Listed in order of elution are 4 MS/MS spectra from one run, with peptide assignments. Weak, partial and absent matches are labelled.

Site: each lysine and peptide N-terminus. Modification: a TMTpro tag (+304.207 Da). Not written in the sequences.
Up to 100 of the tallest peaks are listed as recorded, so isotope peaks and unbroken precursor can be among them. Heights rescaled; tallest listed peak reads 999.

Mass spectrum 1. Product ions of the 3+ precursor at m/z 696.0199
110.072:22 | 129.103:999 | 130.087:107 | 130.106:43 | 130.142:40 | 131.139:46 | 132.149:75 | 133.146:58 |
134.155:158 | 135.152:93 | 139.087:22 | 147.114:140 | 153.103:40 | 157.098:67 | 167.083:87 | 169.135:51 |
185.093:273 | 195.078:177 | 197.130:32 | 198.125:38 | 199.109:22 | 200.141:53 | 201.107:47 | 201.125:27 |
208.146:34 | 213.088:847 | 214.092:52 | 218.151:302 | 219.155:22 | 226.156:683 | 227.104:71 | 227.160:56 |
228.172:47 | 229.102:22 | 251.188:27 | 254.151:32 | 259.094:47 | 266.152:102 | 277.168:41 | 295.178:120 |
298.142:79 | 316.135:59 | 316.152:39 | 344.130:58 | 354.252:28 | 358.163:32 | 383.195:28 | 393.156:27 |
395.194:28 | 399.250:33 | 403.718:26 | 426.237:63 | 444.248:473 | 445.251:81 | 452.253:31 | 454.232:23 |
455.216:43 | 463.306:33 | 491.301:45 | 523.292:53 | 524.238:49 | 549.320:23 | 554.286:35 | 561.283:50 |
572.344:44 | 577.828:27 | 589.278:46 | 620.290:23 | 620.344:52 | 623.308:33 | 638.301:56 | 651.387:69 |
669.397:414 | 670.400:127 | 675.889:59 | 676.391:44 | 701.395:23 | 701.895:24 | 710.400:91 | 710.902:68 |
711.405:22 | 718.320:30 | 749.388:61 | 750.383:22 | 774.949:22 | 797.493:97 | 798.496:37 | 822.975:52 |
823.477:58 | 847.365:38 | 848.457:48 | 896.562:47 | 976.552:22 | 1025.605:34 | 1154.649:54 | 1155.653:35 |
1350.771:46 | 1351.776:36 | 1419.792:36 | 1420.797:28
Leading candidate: no confident match

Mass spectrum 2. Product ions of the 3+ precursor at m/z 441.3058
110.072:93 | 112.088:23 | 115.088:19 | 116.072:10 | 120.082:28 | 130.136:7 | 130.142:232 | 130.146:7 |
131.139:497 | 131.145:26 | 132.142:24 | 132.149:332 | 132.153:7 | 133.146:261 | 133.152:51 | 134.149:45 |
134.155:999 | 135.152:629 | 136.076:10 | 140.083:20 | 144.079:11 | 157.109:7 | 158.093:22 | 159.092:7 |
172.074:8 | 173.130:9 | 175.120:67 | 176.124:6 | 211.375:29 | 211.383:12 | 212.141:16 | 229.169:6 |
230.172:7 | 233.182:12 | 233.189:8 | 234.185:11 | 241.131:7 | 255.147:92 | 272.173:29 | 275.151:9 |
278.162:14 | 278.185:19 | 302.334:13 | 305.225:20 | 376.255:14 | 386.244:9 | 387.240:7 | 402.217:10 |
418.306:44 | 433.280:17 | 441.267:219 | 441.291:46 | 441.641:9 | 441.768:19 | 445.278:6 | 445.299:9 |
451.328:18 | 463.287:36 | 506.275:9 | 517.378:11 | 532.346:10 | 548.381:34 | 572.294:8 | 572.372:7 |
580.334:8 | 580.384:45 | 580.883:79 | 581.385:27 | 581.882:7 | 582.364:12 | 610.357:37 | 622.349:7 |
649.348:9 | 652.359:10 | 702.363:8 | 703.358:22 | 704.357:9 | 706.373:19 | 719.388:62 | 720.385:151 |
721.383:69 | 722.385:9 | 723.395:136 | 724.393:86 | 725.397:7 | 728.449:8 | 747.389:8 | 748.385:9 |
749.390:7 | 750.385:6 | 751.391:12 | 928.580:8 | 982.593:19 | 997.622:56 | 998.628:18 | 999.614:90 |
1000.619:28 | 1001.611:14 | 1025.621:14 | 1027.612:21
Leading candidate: unknown

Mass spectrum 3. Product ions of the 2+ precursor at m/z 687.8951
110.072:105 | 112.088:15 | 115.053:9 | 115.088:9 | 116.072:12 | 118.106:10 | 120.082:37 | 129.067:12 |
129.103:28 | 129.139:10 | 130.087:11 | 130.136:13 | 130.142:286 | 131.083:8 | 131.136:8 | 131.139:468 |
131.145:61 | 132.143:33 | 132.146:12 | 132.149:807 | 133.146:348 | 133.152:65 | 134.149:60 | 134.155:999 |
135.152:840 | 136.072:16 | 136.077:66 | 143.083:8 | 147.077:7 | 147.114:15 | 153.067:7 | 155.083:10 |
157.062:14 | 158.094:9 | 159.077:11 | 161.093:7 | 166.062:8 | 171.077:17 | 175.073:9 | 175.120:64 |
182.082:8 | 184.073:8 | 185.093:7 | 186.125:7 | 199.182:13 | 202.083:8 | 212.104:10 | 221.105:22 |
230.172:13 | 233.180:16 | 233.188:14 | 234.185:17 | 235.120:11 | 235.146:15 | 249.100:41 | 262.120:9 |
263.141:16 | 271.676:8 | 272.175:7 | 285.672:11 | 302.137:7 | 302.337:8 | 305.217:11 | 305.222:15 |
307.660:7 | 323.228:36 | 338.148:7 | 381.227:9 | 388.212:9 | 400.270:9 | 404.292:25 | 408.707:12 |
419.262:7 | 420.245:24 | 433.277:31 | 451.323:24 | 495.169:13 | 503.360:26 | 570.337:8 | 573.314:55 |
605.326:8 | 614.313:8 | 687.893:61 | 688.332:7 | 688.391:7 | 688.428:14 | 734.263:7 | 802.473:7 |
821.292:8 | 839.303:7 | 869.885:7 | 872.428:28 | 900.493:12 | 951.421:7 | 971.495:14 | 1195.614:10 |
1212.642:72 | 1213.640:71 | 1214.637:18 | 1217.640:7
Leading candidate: VVPSDAQQAR - medium
Matched peaks:
y1: 175.12
y5: 573.31
y8: 872.43
y9: 971.50
b5: 802.47
y1-NH3: 158.09
precursor(2+): 687.89
immonium R-NH3: 112.09
cleaved tag: 305.22
reporter ion: 129.14
reporter ion: 130.14
reporter ion: 130.14
reporter ion: 131.14
reporter ion: 131.14
reporter ion: 131.15
reporter ion: 132.14
reporter ion: 132.15
reporter ion: 132.15
reporter ion: 133.15
reporter ion: 133.15
reporter ion: 134.15
reporter ion: 134.16
reporter ion: 135.15
precursor(2+) M+1: 688.39

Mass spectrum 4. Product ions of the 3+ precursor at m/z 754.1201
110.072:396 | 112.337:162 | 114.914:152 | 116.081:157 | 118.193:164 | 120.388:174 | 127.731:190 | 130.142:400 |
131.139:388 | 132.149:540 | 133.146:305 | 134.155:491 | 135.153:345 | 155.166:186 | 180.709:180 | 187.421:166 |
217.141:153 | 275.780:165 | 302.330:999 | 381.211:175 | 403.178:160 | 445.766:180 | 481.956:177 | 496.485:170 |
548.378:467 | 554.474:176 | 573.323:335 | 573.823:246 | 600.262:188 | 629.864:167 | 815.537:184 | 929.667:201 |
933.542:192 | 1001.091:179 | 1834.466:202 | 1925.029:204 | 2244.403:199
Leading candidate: no confident match

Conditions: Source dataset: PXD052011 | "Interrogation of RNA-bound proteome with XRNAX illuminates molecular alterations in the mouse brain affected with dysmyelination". Taxonomy: Mus musculus. Sample conditions: material: whole brain. Cleaved with trypsin. Instrument: Q Exactive HF-X, HCD.